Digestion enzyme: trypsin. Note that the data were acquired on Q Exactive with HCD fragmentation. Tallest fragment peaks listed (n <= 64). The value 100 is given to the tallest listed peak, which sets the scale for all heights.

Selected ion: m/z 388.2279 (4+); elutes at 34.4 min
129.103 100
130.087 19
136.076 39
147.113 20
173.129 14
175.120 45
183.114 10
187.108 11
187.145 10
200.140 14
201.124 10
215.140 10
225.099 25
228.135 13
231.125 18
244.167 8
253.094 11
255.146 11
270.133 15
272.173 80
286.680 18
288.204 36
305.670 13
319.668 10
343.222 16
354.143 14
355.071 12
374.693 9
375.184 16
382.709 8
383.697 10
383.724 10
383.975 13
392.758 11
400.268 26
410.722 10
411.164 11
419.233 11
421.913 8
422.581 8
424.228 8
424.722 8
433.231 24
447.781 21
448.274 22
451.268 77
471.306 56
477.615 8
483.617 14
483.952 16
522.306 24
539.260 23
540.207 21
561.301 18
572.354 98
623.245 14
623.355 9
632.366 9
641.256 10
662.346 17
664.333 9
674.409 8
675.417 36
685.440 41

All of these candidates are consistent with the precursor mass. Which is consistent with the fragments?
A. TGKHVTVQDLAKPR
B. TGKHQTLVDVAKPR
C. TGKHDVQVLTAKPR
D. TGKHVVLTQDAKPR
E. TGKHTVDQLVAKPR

(C)
A count of matched b and y ions gives 8 for A, 8 for B, 18 for C, 8 for D and 8 for E.

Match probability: 99%
Fragment ions: 572.354 -> y5, 272.173 -> y2, 471.306 -> y4, 175.120 -> y1, 685.440 -> y6, 400.268 -> y3, 225.099 -> internal HD-CO, 433.231 -> b8 2+, 539.260 -> b5, 448.274 -> y8-NH3 2+, 447.781 -> y8-H2O 2+, 286.680 -> y5 2+, 483.952 -> y13 3+ isotope, 375.184 -> b7-NH3 2+, 343.222 -> y6 2+, 270.133 -> b5 2+, 200.140 -> internal AK, 483.617 -> y13 3+, 383.975 -> precursor-NH3 4+, 228.135 -> internal VQ, 392.758 -> y7 2+, 253.094 -> internal HD, 255.146 -> y2-NH3, 319.668 -> b6 2+, 215.140 -> internal LT, 383.697 -> b7 2+, 187.145 -> internal LT-CO, 383.724 -> precursor-H2O 4+, 632.366 -> y11 2+, 623.355 -> y11-H2O 2+, 374.693 -> b7-H2O 2+, 421.913 -> y11 3+, 424.722 -> b8-NH3 2+, 424.228 -> b4